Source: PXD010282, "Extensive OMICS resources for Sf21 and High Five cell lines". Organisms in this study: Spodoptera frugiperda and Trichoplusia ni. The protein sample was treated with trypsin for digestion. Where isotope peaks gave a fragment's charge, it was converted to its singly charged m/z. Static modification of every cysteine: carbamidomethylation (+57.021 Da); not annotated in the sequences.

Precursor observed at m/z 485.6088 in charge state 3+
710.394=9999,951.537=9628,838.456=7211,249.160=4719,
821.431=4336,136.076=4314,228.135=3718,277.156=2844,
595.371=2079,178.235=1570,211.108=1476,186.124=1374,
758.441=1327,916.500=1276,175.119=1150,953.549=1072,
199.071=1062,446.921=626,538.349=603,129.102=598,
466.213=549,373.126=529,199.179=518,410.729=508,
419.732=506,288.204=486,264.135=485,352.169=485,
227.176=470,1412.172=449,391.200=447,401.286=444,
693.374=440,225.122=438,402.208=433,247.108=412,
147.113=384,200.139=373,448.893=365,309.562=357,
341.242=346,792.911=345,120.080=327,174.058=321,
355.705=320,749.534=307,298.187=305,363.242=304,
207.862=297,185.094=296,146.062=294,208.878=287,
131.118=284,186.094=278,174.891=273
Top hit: VQYILQN(+0.98)GHILR
Conf.: 0.99
Mods: deamidation on N7
Molecular formula: C66H107N19O18
Calculated mass: 1453.8041 Da
Backbone bonds with an ion: 10 of 11
From protein: Zinc finger protein 300-like isoform X1 (LOC113497398, A0A7E5VWT2)
Protein's organism: Trichoplusia ni
Peaks accounted for: 175.119 y1+, 288.204 y2+, 401.286 y3+, 538.349 y4+, 595.371 y5+, 298.187 y5++, 710.394 y6+, 355.705 y6++, 838.456 y7+, 419.732 y7++, 951.537 y8+, 228.135 b2+, 391.200 b3+, 693.374 y6-NH3+, 821.431 y7-NH3+, 211.108 b2-NH3+, 200.139 a2+, 199.179 internal-IL-CO, 227.176 internal-IL, 249.160 internal-YI-CO, 277.156 internal-YI, 136.076 imm(Y)